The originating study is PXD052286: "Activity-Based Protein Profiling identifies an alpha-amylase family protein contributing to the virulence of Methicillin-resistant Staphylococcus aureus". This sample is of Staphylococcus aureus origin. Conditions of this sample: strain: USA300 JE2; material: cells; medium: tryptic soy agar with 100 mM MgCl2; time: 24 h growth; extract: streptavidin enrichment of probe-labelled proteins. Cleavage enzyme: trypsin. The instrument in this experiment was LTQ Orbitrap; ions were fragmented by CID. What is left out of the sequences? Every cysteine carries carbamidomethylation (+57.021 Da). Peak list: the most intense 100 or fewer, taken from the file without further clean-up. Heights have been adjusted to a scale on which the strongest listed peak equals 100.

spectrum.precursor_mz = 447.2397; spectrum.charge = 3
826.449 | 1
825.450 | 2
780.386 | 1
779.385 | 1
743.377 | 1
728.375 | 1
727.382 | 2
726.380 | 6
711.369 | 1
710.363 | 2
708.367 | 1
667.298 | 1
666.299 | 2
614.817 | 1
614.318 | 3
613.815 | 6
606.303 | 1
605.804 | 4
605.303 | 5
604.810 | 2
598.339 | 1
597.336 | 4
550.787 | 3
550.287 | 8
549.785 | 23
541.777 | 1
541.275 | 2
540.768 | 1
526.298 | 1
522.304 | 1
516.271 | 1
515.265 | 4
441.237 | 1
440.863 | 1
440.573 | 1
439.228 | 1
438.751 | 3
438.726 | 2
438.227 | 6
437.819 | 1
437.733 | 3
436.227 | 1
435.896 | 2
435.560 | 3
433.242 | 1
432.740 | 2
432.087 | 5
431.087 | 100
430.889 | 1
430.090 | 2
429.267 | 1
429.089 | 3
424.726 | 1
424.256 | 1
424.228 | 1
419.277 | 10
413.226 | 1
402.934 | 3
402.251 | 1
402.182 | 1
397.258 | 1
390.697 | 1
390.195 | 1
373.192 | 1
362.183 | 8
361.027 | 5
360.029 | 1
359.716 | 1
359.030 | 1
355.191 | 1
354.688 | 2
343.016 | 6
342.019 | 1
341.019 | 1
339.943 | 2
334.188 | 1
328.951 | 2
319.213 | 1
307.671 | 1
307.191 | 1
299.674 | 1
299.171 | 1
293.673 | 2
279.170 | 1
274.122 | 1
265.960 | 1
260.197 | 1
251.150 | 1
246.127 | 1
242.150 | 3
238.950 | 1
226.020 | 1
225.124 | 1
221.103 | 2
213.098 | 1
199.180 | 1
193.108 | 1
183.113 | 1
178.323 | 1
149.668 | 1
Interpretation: IQCIVEAEHLK
Match probability: 99%
Elemental formula: C58H98N16O18S
Calculated monoisotopic mass: 1338.6966 Da
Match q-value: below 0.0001
Protein match: Guanylate kinase (gmk, P65219)
Organism: Staphylococcus aureus
Order not shown by the fragments: L10-K11
Annotated peaks: 549.785: y9^2 | 550.287: y9^2 isotope | 726.380: y6 | 613.815: y10^2 | 605.303: y10-NH3^2 | 597.336: y5 | 605.804: y10-NH3^2 isotope | 515.265: b4 | 550.787: y9^2 2nd isotope | 614.318: y10^2 isotope | 242.150: b2 | 604.810: y10-H2O^2 | 354.688: y6-H2O^2 | 727.382: y6 isotope | 825.450: y7 | 541.275: y9-NH3^2 | 526.298: y4 | 614.817: y10^2 2nd isotope | 606.303: y10-NH3^2 2nd isotope | 299.171: y5^2 | 225.124: b2-NH3 | 413.226: y7^2 | 708.367: y6-H2O | 826.449: y7 isotope | 598.339: y5 isotope | 402.182: b3 | 516.271: b4 isotope | 743.377: b6 | 441.237: prec-H2O^3 | 299.674: y5^2 isotope | 373.192: internal CIV | 260.197: y2 | 397.258: y3 | 355.191: y6-H2O^2 isotope | 541.777: y9-NH3^2 isotope